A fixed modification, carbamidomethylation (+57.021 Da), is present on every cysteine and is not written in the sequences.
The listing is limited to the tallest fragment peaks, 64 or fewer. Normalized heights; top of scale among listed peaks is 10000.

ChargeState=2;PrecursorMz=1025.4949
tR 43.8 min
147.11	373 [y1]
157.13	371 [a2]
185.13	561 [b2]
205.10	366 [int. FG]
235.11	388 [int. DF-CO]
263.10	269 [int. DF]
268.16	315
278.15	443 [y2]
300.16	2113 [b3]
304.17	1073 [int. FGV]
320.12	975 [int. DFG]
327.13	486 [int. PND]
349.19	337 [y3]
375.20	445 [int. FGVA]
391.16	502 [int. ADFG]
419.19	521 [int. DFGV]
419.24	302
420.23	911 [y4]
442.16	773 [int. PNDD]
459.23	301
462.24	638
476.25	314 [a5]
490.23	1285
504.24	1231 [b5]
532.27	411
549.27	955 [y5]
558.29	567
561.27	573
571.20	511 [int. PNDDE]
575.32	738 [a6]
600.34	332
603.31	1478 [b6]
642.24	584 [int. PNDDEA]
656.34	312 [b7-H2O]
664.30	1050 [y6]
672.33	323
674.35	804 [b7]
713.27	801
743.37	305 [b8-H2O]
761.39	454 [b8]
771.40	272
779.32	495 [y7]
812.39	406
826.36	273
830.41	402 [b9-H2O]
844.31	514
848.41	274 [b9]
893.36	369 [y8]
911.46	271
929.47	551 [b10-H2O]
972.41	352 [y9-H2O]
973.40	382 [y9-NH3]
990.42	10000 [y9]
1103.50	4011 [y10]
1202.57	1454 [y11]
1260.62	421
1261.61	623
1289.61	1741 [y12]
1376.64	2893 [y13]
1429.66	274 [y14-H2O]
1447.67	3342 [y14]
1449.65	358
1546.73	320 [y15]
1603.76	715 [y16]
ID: LADFGVASSVLPNDDEAAMK
ID confidence: 0.99
Modified residues: none
Formula: C88H140N22O32S
Calculated monoisotopic mass: 2048.9725 Da
Precursor mass error: +1.4 ppm
Share of listed intensity explained: 84%
Organism: Giardia duodenalis
Measured neutral mass: 2048.975 Da
Residues the ladder does not order: L1-A2

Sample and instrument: Organism(s): Giardia duodenalis assemblage B. Trophozoite pellets lysed in 8 M urea, reduced, alkylated, acetone precipitated, trypsin digested; 500 ng injected in triplicate on EASY-nLC 1000 C18 60 min gradient, Q Exactive HF, top-15 data-dependent acquisition. Experimental condition: strain: WBC6; material: trophozoites; genotype: wild type (untransfected); medium: modified TYI-S-33. The protease here was trypsin. Fragmentation by HCD; spectra measured on Q Exactive HF.